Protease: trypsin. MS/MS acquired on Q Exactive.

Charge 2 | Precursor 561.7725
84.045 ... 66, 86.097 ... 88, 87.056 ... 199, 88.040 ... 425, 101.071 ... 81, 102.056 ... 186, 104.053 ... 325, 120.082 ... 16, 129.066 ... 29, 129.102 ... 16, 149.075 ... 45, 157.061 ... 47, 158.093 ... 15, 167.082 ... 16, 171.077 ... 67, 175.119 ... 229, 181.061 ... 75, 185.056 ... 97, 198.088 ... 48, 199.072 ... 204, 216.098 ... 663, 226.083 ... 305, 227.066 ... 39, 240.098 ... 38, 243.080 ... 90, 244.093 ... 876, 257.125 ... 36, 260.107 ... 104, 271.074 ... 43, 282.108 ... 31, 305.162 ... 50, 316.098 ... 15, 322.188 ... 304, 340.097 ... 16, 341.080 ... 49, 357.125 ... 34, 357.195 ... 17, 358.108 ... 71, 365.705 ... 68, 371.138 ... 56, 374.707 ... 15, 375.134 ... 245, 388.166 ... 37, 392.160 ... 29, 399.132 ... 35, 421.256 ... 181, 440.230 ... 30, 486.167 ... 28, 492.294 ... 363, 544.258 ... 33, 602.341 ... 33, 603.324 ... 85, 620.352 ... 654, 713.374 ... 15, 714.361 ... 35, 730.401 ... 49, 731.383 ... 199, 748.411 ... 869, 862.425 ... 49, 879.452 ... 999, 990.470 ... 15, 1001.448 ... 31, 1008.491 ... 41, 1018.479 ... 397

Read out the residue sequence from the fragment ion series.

Precursor m/z 561.7725, charge 2+, neutral mass 1121.530 Da.

y series | from C-terminus | start H2O + H+ (19.018):
y1 175.119: +156.101 = R
y2 322.188: +147.069 = F
y3 421.256: +99.068 = V
y4 492.294: +71.038 = A
y5 620.352: +128.058 = Q
y6 748.411: +128.059 = Q
y7 879.452: +131.041 = M
y8 1008.491: +129.039 = E
Last y ion to whole peptide (MH+): 114.05 = N

Start at 1.007 (a proton) and follow the b series from the N-terminus:
b2 244.093: +243.086 = possibly D + Q, or E + N, or G + W (order not shown)
b3 375.134: +131.041 = M

We match the spectrum to NEMQQAVFR, calculated mass 1121.529 Da.

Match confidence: 99%
Marked peaks: y7 879.452 | b2 244.093 | y6 748.411 | a2 216.098 | y5 620.352 | y4 492.294 | M immonium 104.053 | b2-H2O 226.083 | y2 322.188 | b3 375.134 | y1 175.119 | a1 87.056 | y6-NH3 731.383 | E immonium 102.056 | y3 421.256 | int MQ 260.107 | y5-NH3 603.324 | Q immonium 101.071 | b3-NH3 358.108 | E-H2O immonium 84.045 | y2-NH3 305.162 | y7-NH3 862.425 | y8 1008.491 | b2-NH3 227.066 | int MQQ 388.166 | int QQ 257.125 | b3-H2O 357.125 | y7^2 440.230 | b4-NH3 486.167 | F immonium 120.082 | y1-NH3 158.093 | y6^2 374.707